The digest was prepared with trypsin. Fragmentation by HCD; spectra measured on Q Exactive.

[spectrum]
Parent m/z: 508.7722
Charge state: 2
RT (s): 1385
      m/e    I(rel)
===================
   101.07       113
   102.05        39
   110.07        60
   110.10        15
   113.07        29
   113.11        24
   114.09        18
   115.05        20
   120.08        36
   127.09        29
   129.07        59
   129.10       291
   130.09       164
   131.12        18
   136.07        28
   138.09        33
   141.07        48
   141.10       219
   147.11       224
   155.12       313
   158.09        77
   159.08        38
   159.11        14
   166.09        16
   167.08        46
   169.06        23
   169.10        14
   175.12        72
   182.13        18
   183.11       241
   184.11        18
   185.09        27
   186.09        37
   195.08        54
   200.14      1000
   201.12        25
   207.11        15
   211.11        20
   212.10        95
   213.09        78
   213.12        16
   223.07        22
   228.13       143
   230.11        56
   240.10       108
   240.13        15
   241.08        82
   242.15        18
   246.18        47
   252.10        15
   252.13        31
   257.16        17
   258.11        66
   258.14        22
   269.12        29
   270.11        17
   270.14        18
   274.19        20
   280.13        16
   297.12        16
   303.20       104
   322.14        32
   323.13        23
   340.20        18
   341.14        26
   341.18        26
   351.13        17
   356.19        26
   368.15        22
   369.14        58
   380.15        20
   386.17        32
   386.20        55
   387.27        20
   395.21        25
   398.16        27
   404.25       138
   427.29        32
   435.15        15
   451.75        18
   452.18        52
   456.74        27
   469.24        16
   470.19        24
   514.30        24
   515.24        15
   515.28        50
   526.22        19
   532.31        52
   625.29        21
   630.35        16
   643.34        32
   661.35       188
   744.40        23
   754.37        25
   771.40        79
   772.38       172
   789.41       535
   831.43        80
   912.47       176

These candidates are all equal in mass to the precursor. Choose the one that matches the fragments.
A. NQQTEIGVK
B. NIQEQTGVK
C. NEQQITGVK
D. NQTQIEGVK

Which one? B, NIQEQTGVK. Series b and y, matched ions: 4 for A, 11 for B, 5 for C and 4 for D.

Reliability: 0.99
Explained peaks:
- 101.07: immonium Q
- 102.05: immonium E
- 129.10: y1-H2O+
- 130.09: y1-NH3+
- 141.07: int TG-H2O
- 147.11: y1+
- 159.08: int TG
- 200.14: a2+
- 211.11: b2-NH3+
- 212.10: int QT-H2O
- 228.13: b2+
- 230.11: int QT
- 240.10: int QE-H2O
- 242.15: int IQ
- 246.18: y2+
- 258.11: int QE
- 258.14: y5-NH3++
- 303.20: y3+
- 356.19: b3+
- 368.15: int QEQ-H2O
- 386.17: int QEQ
- 386.20: y7-H2O++
- 395.21: y7++
- 404.25: y4+
- 451.75: y8++
- 514.30: y5-H2O+
- 515.28: y5-NH3+
- 532.31: y5+
- 643.34: y6-H2O+
- 661.35: y6+
- 771.40: y7-H2O+
- 772.38: y7-NH3+
- 789.41: y7+